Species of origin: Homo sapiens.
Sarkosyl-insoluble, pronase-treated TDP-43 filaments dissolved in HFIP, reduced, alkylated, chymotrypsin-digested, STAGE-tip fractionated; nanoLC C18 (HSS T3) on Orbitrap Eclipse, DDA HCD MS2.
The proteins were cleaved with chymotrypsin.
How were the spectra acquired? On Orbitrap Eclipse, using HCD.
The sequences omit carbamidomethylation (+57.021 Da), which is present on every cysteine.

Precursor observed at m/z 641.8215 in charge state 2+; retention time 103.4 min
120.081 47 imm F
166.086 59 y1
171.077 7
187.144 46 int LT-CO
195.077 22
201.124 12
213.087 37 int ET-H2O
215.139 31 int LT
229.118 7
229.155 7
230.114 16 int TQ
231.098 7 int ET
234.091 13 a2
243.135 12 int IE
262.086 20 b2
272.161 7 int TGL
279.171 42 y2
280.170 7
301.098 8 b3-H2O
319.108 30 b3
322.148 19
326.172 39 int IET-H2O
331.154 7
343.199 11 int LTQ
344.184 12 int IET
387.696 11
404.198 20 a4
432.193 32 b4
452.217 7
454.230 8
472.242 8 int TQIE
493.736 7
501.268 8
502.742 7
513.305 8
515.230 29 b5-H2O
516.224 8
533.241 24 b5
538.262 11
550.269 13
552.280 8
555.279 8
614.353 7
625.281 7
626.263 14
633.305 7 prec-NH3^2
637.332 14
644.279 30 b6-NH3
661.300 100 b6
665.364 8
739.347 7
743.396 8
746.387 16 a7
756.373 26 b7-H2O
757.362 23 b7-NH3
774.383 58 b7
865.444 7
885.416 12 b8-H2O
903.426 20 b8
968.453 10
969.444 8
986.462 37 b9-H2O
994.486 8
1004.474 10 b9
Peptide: CTGLTQIETLF (prob. 0.99)
PTMs: only the fixed ones | Formula: C56H91N13O19S | Monoisotopic mass: 1281.6275 Da | Matched intensity: 75% | Bonds covered: 9 of 10 | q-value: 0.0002 | Protein match: Creatine kinase B-type (CKB, P12277) | Protein positions: 254-264 | Organism: Homo sapiens | Neutral mass: 1281.628 Da | Stretches of unproven order: C1-T2